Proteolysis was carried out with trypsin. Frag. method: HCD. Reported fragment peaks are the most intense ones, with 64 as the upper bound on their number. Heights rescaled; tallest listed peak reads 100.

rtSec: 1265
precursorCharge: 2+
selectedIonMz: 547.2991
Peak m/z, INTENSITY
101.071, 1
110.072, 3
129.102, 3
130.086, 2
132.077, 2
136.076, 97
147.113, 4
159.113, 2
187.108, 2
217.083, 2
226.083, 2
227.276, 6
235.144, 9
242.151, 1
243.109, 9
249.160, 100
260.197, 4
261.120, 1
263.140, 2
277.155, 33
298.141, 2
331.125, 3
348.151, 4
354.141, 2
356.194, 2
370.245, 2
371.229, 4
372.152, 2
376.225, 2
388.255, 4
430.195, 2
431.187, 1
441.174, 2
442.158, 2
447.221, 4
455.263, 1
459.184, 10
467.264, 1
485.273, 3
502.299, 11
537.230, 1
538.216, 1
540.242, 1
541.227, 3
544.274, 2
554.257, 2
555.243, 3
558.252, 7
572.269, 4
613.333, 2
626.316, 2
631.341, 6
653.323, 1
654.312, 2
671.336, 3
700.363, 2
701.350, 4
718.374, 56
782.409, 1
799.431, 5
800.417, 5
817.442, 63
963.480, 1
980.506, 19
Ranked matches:
1) LYVSENQLK - 0.65
2) LYVSENQIK - 0.35
Mass alone cannot separate the I and L versions.
Fragment ions, taking the likeliest candidate:
249.16	a2
136.08	imm Y
817.44	y7
718.37	y6
277.16	b2
980.51	y8
502.30	y4
459.18	internal SENQ
235.14	internal YV-CO
243.11	internal NQ
631.34	y5
799.43	y7-H2O
800.42	y7-NH3
260.20	y2
388.26	y3
701.35	y6-NH3
371.23	y3-NH3
147.11	y1
485.27	y4-NH3
331.13	internal SEN
129.10	y1-H2O
217.08	internal SE
263.14	internal YV
372.15	internal ENQ
159.11	internal VS-CO
354.14	internal ENQ-H2O
370.25	y3-H2O
187.11	internal VS
356.19	internal NQL
130.09	y1-NH3
700.36	y6-H2O
430.20	internal VSEN
613.33	y5-H2O
376.23	b3
963.48	y8-NH3
101.07	imm Q
242.15	internal QL